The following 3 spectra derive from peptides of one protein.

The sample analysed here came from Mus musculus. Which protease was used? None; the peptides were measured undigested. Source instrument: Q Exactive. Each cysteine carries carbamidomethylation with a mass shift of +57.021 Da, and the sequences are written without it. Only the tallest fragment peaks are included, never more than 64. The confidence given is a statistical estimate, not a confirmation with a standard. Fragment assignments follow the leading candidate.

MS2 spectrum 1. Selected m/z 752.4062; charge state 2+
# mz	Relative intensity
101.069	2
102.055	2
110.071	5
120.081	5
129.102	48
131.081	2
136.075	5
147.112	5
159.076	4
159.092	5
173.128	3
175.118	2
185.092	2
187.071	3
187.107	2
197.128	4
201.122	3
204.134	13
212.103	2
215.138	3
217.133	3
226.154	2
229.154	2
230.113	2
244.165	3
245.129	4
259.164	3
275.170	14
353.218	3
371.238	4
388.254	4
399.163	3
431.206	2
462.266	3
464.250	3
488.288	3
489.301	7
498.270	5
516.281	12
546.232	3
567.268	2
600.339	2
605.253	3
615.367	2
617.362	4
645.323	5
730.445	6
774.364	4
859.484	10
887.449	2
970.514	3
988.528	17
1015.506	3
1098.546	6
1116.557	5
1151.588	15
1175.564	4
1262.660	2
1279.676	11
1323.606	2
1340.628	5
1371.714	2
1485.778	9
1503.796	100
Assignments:
mz,ion
1503.796,parent
129.102,y1-H2O
988.528,y9
1151.588,y10
275.170,y3
204.134,y2
516.281,b4
1279.676,y11
859.484,y8
489.301,y5
1098.546,b9-H2O
730.445,y7
645.323,b5
498.270,b4-H2O
1116.557,b9
136.075,imm Y
147.112,y1
617.362,y6
388.254,y4
197.128,a2
774.364,b6
488.288,a4
970.514,y9-H2O
353.218,b3
1015.506,b8
101.069,imm Q
887.449,b7
187.107,y2-NH3
102.055,imm E
600.339,y6-NH3
1262.660,y11-NH3
Peptide candidates:
1) [Gln->pyro-Glu]-QIKYEELQTLAGK - 0.99

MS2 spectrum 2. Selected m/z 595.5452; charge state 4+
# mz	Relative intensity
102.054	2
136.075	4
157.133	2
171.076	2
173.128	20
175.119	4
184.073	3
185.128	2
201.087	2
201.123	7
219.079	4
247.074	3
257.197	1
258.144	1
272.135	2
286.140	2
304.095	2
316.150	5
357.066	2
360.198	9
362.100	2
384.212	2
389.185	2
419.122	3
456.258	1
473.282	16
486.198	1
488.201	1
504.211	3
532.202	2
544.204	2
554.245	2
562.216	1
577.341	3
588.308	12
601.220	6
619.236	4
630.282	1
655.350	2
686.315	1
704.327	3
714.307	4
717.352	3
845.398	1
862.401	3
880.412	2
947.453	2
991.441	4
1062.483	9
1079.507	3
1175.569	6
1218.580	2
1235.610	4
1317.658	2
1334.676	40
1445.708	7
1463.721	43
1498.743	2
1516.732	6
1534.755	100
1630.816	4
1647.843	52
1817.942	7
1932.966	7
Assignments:
mz,ion
1534.755,y13
1647.843,y14
1463.721,y12
1334.676,y11
173.128,a2
473.282,y4
588.308,y5
1062.483,y9-NH3
360.198,y3
1817.942,y16
1932.966,y17
201.123,b2
1445.708,y12-H2O
1516.732,y13-H2O
601.220,b6-H2O
316.150,b3
1235.610,y10
136.075,imm Y
219.079,int DM-CO
619.236,b6
714.307,b7-H2O
175.119,y1
991.441,y8-NH3
1630.816,y14-NH3
247.074,int DM
1079.507,y9
717.352,y6
419.122,int DMDG
862.401,y7-H2O
1317.658,y11-NH3
185.128,int IA
304.095,int MDG
102.054,imm E
157.133,int IA-CO
880.412,y7
362.100,int DMD
286.140,int DGI
201.087,int AE
544.204,b5-H2O
272.135,y2-NH3
1218.580,y10-NH3
562.216,b5
456.258,y4-NH3
845.398,b8
Peptide candidates:
1) SLDMDGIIAEVRAQYEDIANR - 0.99

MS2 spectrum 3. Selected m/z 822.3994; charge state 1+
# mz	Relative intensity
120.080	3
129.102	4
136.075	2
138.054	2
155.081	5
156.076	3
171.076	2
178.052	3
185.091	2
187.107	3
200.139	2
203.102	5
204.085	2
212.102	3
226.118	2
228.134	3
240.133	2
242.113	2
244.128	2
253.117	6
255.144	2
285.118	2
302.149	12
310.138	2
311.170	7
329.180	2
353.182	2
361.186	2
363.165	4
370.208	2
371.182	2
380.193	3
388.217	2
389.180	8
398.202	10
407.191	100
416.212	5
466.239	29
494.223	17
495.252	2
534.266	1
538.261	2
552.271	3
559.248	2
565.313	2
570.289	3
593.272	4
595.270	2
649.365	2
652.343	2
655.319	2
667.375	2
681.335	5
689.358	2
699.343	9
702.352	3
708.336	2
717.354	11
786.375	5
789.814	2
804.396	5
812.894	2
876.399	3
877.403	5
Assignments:
mz,ion
407.191,y4
494.223,y5
302.149,int PGF
717.354,b8
398.202,b5-H2O
699.343,b8-H2O
389.180,y4-H2O
311.170,b4-H2O
253.117,y2
155.081,int PG
416.212,b5
552.271,b7-H2O
570.289,b7
228.134,b3
120.080,imm F
689.358,a8
310.138,y3
388.217,a5
329.180,b4
595.270,y6
242.113,int SPG
185.091,int SP
200.139,a3
495.252,b6-H2O
Peptide candidates:
1) GGLTSPGFS - 0.99

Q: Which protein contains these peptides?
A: Keratin, type II cytoskeletal 8 (Krt8, P11679).

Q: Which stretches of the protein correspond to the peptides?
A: SLDMDGIIAEVRAQYEDIANR (259-279), QIKYEELQTLAGK (289-301), GGLTSPGFS (434-442).

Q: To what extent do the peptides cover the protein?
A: Sequence coverage is 9% (43 of 490 residues).